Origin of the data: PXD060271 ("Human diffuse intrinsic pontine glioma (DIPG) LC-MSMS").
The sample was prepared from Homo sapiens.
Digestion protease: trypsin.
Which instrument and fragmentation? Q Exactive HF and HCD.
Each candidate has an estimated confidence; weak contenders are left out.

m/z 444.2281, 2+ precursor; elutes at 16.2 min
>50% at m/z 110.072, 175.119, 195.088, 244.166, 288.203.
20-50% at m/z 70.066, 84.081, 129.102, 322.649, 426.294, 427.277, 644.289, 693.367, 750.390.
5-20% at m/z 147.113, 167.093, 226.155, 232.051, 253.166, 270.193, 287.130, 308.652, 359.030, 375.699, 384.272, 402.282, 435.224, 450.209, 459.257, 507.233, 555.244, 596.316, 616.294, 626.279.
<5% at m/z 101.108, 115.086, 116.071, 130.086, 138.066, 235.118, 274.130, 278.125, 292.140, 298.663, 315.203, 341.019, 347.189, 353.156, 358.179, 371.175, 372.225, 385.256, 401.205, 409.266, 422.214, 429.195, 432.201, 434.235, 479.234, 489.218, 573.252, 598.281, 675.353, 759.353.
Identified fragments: {"70.066": "immonium P", "84.081": "immonium K-NH3", "101.108": "immonium K", "110.072": "immonium H", "129.102": "y1-H2O", "130.086": "y1-NH3", "147.113": "y1", "167.093": "a2", "195.088": "b2", "226.155": "y2-H2O", "235.118": "int PH", "244.166": "y2", "274.130": "b3-H2O", "278.125": "b6-H2O++", "287.130": "b6++", "292.140": "b3", "298.663": "y6++", "315.203": "y3", "322.649": "b7++", "347.189": "y7++", "353.156": "int HSGA", "371.175": "b8++", "372.225": "y4", "375.699": "y8++", "401.205": "a4", "429.195": "b4", "435.224": "p-H2O++", "450.209": "int PHSGA", "459.257": "y5", "555.244": "b6-H2O", "573.252": "b6", "596.316": "y6", "616.294": "a7", "626.279": "b7-H2O", "644.289": "b7", "675.353": "y7-H2O", "693.367": "y7", "750.390": "y8"}
Candidate sequences:
1) HGPHSGAPK (prob. 0.99)
Mods: none
Chemical formula: C38H58N14O11
Calculated monoisotopic mass: 886.4409 Da
Precursor mass error: +0.8 ppm
Explained intensity: 63%
Bonds covered: 8 of 8
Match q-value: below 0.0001
From protein: IQ motif and SEC7 domain-containing protein 1 (IQSEC1, Q6DN90)
Protein's organism: Homo sapiens